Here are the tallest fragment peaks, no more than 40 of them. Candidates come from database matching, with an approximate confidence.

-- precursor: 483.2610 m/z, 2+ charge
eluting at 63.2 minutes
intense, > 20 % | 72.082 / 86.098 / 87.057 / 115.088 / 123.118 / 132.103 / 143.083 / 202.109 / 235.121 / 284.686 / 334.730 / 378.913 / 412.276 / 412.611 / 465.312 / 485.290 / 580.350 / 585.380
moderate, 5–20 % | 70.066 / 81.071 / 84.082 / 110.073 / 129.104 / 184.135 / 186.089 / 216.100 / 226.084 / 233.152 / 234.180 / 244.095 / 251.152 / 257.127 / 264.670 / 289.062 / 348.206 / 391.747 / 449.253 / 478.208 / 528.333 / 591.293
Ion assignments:
| m/z | ion |
|---|---|
| 132.103 | y1 +L |
| 233.152 | y2 +T |
| 580.350 | y5 +PHL |
| 143.083 | b2 +AA |
| 257.127 | b3 +N |
| 115.088 | a2 |
| 348.206 | int. PHL |
| 449.253 | int. PHLT |
| 478.208 | int. NEPH |
| 70.066 | immonium P |
| 86.098 | immonium L/I |
| 87.057 | immonium N |
| 110.073 | immonium H |
Best hit: AANEPHLTL - very high, 99%
PTMs: none; Theoretical neutral mass: 964.4978 Da; Precursor mass error: +10.0 ppm; Share of listed intensity explained: 36%; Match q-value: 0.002; Source protein: Neurofibromin (NF1, P21359); Protein positions: 1916-1924; Taxon: Homo sapiens; Neutral mass: 964.507 Da; Order not fixed by the main ion series: P5-L7

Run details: The sample comes from Homo sapiens. Sample details: strain: HAP1; material: cultured cells; extract: HLA class I immunopeptides (W6/32 immunoprecipitation). Digestion enzyme: none used. Acquired on Q Exactive HF with HCD.